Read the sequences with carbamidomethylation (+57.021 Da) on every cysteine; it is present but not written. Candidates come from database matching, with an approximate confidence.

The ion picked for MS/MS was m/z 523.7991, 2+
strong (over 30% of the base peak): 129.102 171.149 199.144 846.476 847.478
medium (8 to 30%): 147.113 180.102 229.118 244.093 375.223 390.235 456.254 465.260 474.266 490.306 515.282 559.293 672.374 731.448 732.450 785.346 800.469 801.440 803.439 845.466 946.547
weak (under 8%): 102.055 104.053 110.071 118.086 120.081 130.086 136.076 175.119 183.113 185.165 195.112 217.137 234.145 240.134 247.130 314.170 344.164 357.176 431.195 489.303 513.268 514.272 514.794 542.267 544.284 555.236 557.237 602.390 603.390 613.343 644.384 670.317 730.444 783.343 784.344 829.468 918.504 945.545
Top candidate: KGMELIKEV (almost certain, 99%)
Modifications: none; Elemental formula: C46H83N11O14S; Explained intensity: 21%; Bonds covered: 6 of 8; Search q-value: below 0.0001; Measured neutral mass: 1045.584 Da; Order taken from the database: G2-M3, E4-L5
Fragment ions: 102.06 (Imm-E) | 104.05 (Imm-M) | 118.09 (y1) | 229.12 (y2-H2O) | 247.13 (y2) | 375.22 (y3) | 456.25 (b8-H2O^2+) | 465.26 (b8^2+) | 514.79 (parent-H2O^2+) | 515.28 (parent-NH3^2+) | 542.27 (b5-NH3) | 559.29 (b5) | 644.38 (a6) | 672.37 (b6) | 730.44 (y6) | 800.47 (b7) | 918.50 (y8)
Likely interfering peptide: VVDGAIVGVSK [z=2] - 147.11 (y1) | 199.14 (b2) | 234.15 (y2) | 314.17 (b3) | 390.24 (y4) | 489.30 (y5) | 602.39 (y6)

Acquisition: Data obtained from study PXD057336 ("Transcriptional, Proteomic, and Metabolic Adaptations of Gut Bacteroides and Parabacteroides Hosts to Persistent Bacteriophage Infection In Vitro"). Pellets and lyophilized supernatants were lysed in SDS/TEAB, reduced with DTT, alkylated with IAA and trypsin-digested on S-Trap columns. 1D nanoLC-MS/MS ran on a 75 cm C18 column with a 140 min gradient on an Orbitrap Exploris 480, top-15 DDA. Proteolytic enzyme: trypsin. Which instrument and fragmentation? Orbitrap Exploris 480 and HCD.